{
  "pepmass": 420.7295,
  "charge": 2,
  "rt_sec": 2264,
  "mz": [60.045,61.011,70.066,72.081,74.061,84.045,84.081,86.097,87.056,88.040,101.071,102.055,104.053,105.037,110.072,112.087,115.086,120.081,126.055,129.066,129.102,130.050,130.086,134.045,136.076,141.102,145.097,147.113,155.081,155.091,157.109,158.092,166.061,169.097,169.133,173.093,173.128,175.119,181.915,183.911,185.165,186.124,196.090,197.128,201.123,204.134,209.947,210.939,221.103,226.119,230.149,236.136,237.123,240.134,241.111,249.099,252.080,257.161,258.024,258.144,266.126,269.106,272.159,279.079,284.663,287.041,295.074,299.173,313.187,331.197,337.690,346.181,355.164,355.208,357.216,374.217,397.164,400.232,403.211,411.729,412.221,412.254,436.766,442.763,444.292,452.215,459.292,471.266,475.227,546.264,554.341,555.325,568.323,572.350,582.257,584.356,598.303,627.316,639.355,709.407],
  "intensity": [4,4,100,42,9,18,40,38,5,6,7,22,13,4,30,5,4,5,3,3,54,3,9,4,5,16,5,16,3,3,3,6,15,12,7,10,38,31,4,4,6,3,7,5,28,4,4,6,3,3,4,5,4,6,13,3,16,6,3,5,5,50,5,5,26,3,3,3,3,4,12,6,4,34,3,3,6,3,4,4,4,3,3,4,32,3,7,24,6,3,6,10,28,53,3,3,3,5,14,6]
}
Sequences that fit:
1) MHQGIVR: 0.98
Monoisotopic mass: 839.4436 Da; Precursor mass error: +1.0 ppm; Explained intensity: 35%; Backbone bonds with an ion: 4 of 6; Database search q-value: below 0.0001; Protein match: Isoaspartyl peptidase/L-asparaginase (ASRGL1, F6SYY2); Residues: 23-29; Species: Macaca mulatta; Observed mass: 839.444 Da; Residues the ladder does not order: G4-V6
Peak assignments: 72.08 is imm V, 84.05 is imm Q-NH3, 86.10 is imm L/I, 101.07 is imm Q, 104.05 is imm M, 110.07 is imm H, 112.09 is imm R-NH3, 157.11 is y1-H2O, 158.09 is y1-NH3, 175.12 is y1, 241.11 is a2, 257.16 is y2-NH3, 269.11 is b2, 299.17 is internal QGI, 355.21 is y6^2, 397.16 is b3, 444.29 is y4, 555.33 is y5-NH3, 572.35 is y5, 709.41 is y6

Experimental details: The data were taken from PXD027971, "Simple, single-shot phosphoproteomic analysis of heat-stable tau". The study's record names Macaca mulatta and Rattus norvegicus. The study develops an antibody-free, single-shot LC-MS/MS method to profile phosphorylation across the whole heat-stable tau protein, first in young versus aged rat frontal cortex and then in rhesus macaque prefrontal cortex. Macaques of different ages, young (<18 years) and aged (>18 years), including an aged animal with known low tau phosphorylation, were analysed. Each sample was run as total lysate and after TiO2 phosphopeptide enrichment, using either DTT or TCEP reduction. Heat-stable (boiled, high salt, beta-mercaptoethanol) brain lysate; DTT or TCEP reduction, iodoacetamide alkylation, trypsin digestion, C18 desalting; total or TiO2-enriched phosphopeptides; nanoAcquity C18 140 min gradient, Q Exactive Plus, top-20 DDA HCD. Experimental condition: material: dorsolateral prefrontal cortex; time: 25.3 years of age; age group: aged; extract: heat-stable fraction, total lysate (unenriched). Proteolytic enzyme: trypsin.